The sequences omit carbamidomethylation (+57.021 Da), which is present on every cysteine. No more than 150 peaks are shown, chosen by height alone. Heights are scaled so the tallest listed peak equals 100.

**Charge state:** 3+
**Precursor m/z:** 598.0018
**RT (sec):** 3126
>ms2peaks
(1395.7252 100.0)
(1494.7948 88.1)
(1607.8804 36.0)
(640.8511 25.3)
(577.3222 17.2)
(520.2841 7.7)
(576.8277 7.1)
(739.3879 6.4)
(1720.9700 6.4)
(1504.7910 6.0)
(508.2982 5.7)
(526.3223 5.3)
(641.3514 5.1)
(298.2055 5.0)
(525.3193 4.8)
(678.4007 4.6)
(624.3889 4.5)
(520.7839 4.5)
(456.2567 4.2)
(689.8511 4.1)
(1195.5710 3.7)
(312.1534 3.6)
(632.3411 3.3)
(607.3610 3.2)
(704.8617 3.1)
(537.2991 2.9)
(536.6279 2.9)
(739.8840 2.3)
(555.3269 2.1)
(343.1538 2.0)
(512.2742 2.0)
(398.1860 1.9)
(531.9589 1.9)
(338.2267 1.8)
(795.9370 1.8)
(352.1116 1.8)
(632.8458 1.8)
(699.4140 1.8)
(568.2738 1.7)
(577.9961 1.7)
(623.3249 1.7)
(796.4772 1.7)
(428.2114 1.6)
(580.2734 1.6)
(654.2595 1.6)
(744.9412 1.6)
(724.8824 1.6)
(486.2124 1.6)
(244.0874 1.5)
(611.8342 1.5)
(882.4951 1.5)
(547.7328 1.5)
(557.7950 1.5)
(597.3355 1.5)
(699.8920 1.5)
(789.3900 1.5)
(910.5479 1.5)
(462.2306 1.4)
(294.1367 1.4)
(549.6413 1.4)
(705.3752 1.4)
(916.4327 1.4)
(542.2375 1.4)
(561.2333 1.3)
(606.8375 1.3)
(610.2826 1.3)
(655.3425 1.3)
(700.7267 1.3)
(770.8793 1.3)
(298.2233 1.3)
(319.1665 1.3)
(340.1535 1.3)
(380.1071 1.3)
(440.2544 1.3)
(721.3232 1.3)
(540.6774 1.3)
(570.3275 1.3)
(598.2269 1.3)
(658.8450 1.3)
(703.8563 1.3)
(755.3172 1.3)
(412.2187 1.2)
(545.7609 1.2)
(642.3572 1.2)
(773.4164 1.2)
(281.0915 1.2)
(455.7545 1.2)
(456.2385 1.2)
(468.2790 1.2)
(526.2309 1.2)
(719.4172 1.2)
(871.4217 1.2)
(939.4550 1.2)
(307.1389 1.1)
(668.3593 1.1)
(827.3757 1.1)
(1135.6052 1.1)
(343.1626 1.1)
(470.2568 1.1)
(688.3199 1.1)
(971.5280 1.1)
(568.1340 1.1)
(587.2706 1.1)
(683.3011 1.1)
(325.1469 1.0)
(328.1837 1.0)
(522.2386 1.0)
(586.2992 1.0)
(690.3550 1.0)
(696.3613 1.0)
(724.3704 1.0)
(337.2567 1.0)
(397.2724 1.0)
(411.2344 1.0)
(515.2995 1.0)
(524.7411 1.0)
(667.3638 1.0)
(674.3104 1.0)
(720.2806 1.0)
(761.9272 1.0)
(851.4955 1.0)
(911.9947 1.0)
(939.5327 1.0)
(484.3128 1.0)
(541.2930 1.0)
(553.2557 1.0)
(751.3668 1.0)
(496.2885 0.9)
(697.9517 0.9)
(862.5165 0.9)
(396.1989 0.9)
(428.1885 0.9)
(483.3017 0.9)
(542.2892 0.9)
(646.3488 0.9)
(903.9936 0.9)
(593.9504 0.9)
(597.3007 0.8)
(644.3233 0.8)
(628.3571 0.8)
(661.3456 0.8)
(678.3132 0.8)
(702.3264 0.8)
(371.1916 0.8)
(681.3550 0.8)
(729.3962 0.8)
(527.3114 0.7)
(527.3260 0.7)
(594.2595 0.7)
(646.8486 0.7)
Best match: ALIVDQLENTAVPRPR 99%
Mods: none; Cleavages seen: 11 of 15; Measured neutral mass: 1790.984 Da; Order not shown by the fragments: T10-A11, P13-R16
Identified fragments: b3 298.21, internal IVD 328.18, internal VDQ 343.16, internal QLE 371.19, b4 397.27, y8²⁺ 455.75, y4-NH3 508.30, y9²⁺ 520.28, y9²⁺+i 520.78, y4 525.32, y14³⁺ 536.63, y10²⁺ 576.83, y5-NH3 607.36, y5 624.39, y11-NH3²⁺ 632.34, y11-NH3²⁺+i 632.85, y11²⁺ 640.85, y11²⁺+i 641.35, y6-NH3 678.40, y12-NH3²⁺ 689.85, y12-NH3²⁺+i 690.36, y13-NH3²⁺ 739.39, y13-NH3²⁺+i 739.88, y14-NH3²⁺ 795.94, y7 796.48, b8 882.50, y10-NH3 1135.61, y12 1395.73, y13 1494.79, y14 1607.88, y15 1720.97

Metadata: Peptides were produced with trypsin as the protease.